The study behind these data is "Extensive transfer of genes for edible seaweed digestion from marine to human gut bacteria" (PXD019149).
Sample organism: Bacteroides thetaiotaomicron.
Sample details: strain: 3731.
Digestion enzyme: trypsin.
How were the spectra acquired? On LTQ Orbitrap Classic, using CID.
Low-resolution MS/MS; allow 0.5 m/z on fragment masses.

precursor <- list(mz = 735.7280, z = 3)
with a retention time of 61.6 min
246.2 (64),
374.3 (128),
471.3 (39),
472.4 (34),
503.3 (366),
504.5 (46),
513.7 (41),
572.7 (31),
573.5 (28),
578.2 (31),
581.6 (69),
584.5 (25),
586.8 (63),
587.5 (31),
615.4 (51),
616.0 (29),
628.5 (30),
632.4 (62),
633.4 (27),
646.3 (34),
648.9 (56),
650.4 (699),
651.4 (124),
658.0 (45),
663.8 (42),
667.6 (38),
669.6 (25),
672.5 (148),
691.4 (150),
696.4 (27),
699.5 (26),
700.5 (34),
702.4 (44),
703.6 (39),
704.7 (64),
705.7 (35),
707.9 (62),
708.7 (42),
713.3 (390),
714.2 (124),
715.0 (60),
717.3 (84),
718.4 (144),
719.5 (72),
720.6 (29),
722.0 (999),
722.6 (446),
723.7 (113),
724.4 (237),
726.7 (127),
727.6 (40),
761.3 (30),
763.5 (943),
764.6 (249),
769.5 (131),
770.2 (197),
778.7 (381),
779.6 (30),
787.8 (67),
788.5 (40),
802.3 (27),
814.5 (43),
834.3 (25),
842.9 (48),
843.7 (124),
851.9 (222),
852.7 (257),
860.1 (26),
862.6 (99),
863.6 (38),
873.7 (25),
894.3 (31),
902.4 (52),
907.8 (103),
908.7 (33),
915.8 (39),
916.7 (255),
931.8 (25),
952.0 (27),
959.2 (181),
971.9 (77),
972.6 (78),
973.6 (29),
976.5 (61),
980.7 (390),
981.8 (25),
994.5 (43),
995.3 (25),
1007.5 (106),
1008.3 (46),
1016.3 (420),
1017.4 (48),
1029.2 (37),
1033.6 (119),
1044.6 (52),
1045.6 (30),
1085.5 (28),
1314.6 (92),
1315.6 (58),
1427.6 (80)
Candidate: ATGLKPVFTEQGNVLFEQAR [99%]
Modified residues: none; Molecular formula: C99H157N27O30; Calculated mass: 2204.1590 Da; Mass error: +1.5 ppm; Backbone bonds with an ion: 13 of 19
Labelled peaks: 246.2: y2 | 374.3: y3 | 471.3: b5 | 503.3: y4 | 504.5: y4 iso1 | 581.6: y10²⁺ | 615.4: b12²⁺ | 632.4: y5-H2O | 650.4: y5 | 651.4: y5 iso1 | 667.6: b7 | 672.5: b13²⁺ | 696.4: y12²⁺ | 713.3: b14-H2O²⁺ | 722.0: b14²⁺ | 763.5: y6 | 764.6: y6 iso1 | 769.5: b15-H2O²⁺ | 770.2: y13²⁺ | 778.7: b15²⁺ | 814.5: b8 | 851.9: b16²⁺ | 862.6: y7 | 863.6: y7 iso1 | 907.8: b17-H2O²⁺ | 916.7: b17²⁺ | 976.5: y8 | 980.7: b18²⁺ | 1016.3: b19²⁺ | 1033.6: y9 | 1044.6: b10 | 1045.6: b10 iso1